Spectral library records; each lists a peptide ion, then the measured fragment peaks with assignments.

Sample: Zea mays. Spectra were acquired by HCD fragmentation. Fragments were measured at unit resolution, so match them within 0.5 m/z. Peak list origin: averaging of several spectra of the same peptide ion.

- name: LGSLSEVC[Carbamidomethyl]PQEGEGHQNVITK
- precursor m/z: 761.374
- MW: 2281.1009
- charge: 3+
mass_to_charge:129.71 y:18
mass_to_charge:135.93 y:12
mass_to_charge:147.11 y:10 label:y1
mass_to_charge:171.13 y:25 label:b2
mass_to_charge:173.24 y:12
mass_to_charge:175.12 y:10
mass_to_charge:185.11 y:10
mass_to_charge:201.23 y:10
mass_to_charge:217.13 y:16
mass_to_charge:226.12 y:10
mass_to_charge:232.25 y:13
mass_to_charge:240.14 y:23 label:b3-18
mass_to_charge:247.12 y:10
mass_to_charge:248.26 y:20 label:y2
mass_to_charge:258.14 y:32 label:b3
mass_to_charge:316.17 y:10
mass_to_charge:325.25 y:16
mass_to_charge:343.25 y:16
mass_to_charge:346.19 y:19
mass_to_charge:353.31 y:10 label:b4-18
mass_to_charge:361.27 y:13 label:y3
mass_to_charge:386.29 y:10
mass_to_charge:399.28 y:15
mass_to_charge:417.26 y:23
mass_to_charge:431.24 y:17
mass_to_charge:445.34 y:11
mass_to_charge:454.37 y:10
mass_to_charge:459.30 y:13
mass_to_charge:498.34 y:9
mass_to_charge:502.38 y:13
mass_to_charge:516.44 y:29
mass_to_charge:530.42 y:37
mass_to_charge:538.56 y:11
mass_to_charge:541.49 y:13
mass_to_charge:542.48 y:10
mass_to_charge:545.33 y:10
mass_to_charge:569.39 y:9 label:b6-18
mass_to_charge:574.51 y:10 label:y5
mass_to_charge:629.52 y:14 label:b12^2
mass_to_charge:661.68 y:11
mass_to_charge:698.80 y:16
mass_to_charge:701.80 y:57
mass_to_charge:702.57 y:15
mass_to_charge:710.51 y:50
mass_to_charge:719.12 y:100 label:y13^2
mass_to_charge:720.01 y:15
mass_to_charge:731.89 y:31
mass_to_charge:752.74 y:11
mass_to_charge:790.23 y:21
mass_to_charge:791.02 y:13
mass_to_charge:799.20 y:58 label:y14^2
mass_to_charge:800.18 y:14
mass_to_charge:848.57 y:19 label:y15^2
mass_to_charge:896.65 y:14 label:y8
mass_to_charge:912.80 y:10
mass_to_charge:947.59 y:9
mass_to_charge:956.66 y:35 label:y17^2
mass_to_charge:957.63 y:13
mass_to_charge:1076.47 y:12
mass_to_charge:1082.68 y:18 label:y10
mass_to_charge:1083.71 y:9 label:y10 13C
mass_to_charge:1211.72 y:14 label:y11
mass_to_charge:1436.80 y:32 label:y13
mass_to_charge:1437.83 y:22 label:y13 13C
$$$$
How sure: 0.99